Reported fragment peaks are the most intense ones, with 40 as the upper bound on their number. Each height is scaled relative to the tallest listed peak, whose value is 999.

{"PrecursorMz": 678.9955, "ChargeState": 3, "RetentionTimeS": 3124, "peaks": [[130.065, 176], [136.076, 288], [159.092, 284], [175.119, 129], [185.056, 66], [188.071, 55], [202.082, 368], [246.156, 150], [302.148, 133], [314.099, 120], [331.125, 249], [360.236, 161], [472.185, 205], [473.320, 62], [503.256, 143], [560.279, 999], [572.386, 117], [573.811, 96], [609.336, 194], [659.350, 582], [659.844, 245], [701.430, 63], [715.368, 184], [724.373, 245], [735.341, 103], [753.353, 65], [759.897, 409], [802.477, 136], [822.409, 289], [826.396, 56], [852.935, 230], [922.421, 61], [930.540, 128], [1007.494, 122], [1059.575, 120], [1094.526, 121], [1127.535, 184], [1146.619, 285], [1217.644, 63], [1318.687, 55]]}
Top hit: SNEWAETASEQTEVLGKR (firm)
Monoisotopic mass: 2033.9654 Da
Precursor error: -0.4 ppm
Identified fragments:
175.119 → y(1)
360.236 → y(3)
473.320 → y(4)
572.386 → y(5)
701.430 → y(6)
802.477 → y(7)
930.540 → y(8)
1059.575 → y(9)
1146.619 → y(10)
573.811 → y(10)++
1217.644 → y(11)
609.336 → y(11)++
1318.687 → y(12)
659.844 → y(12)++
724.373 → y(13)++
759.897 → y(14)++
852.935 → y(15)++
202.082 → b(2)
331.125 → b(3)
715.368 → y(13)-H2O++
185.056 → b(2)-NH3
314.099 → b(3)-NH3
922.421 → b(17)-NH3++
159.092 → imm W

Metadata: The digest was prepared with trypsin. Setup: Q Exactive, HCD.